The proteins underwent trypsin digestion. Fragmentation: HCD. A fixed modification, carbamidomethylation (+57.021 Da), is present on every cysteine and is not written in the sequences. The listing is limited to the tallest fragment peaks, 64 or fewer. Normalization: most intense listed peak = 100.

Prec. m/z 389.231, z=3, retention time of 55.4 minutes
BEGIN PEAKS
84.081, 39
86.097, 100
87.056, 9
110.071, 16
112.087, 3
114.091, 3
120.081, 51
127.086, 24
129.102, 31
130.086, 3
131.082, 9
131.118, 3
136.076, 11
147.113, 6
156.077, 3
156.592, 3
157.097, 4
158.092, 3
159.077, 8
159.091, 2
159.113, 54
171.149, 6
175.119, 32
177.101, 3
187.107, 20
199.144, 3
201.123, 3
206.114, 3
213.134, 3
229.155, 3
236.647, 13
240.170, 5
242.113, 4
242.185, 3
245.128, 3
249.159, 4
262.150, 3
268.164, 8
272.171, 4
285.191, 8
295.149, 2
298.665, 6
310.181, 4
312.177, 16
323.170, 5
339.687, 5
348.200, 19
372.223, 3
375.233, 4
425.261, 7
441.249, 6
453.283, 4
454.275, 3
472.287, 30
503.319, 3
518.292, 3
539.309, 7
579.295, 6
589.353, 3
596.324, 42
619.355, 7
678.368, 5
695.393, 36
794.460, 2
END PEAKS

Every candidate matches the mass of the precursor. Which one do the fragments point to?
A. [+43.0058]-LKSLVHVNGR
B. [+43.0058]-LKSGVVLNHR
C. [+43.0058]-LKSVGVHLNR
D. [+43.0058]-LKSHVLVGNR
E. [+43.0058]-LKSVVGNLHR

E - [+43.0058]-LKSVVGNLHR. Series b and y, matched ions: 6 for A, 9 for B, 9 for C, 6 for D and 15 for E.

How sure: secure, 99%
Assigned peaks: 86.097 = imm L/I; 159.113 = internal SV-CO; 596.324 = y(5)+; 84.081 = imm K-NH3; 695.393 = y(6)+; 175.119 = y(1)+; 129.102 = a(1)+; 187.107 = internal SV; 348.200 = y(6)++; 312.177 = y(2)+; 110.071 = imm H; 87.056 = imm N; 268.164 = b(2)-NH3+; 285.191 = b(2)+; 539.309 = y(4)+; 425.261 = y(3)+; 441.249 = y(8)++; 579.295 = y(5)-NH3+; 298.665 = y(5)++; 171.149 = internal VV-CO; 678.368 = y(6)-NH3+; 339.687 = y(6)-NH3++; 157.097 = b(1)+; 453.283 = b(4)-H2O+; 372.223 = b(3)+; 156.592 = y(2)++; 112.087 = imm R-NH3; 158.092 = y(1)-NH3+; 199.144 = internal VV; 213.134 = y(3)++; 295.149 = y(2)-NH3+; 794.460 = y(7)+